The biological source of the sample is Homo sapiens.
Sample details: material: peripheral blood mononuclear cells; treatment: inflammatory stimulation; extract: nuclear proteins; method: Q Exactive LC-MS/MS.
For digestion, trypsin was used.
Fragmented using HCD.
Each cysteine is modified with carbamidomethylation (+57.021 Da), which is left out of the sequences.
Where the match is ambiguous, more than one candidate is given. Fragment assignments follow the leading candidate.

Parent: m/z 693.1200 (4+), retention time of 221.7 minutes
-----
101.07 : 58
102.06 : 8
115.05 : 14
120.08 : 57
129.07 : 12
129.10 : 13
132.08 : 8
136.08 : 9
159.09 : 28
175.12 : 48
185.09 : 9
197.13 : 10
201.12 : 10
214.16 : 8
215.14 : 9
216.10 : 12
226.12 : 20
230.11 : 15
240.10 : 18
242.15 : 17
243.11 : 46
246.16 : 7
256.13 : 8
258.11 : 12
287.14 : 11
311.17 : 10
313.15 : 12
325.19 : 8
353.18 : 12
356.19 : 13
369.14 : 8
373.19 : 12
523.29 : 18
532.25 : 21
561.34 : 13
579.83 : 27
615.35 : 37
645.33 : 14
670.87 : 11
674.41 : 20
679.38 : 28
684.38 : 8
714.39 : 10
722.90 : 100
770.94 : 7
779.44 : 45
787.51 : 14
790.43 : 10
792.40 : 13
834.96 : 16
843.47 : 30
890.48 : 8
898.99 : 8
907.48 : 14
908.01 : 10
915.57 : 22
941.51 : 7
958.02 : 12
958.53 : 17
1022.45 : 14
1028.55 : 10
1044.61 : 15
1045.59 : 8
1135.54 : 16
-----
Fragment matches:
y1	175.12
y10(2+)	523.29
y11(2+)	579.83
y12(2+)	615.35
y13(2+)	679.38
y14(2+)	722.90
y15(2+)	779.44
y16(2+)	843.47
y18(2+)	958.02
b2	115.05
b3	243.11
b4	356.19
y2-NH3	287.14
y6-NH3	684.38
y9-NH3	941.51
y10-NH3	1028.55
y13-NH3(2+)	670.87
y14-NH3(2+)	714.39
y16-NH3(2+)	834.96
y17-NH3(2+)	898.99
internal AG	129.07
internal LT-H2O	197.13
internal LS	201.12
internal QL-CO	214.16
internal LT	215.14
internal SQ	216.10
internal TQ	230.11
internal QE-H2O	240.10
internal QL	242.15
internal QE	258.11
immonium Q	101.07
immonium E	102.06
y18(2+)+i	958.53
Candidate: GGQLQEQLTQQLSQALSSAVAGRLER at M+1
How sure: tentative
Close rivals: GGQLQEQ(deam)LTQQLSQALSSAVAGRLER, speculative; GGQLQ(deam)EQLTQQLSQALSSAVAGRLER, speculative; GGQLQEQLTQ(deam)QLSQALSSAVAGRLER, speculative
Protein match: Enhancer of mRNA-decapping protein 4 (EDC4, Q6P2E9)
Protein's organism: Homo sapiens
Neutral mass: 2768.451 Da (M+1 peak)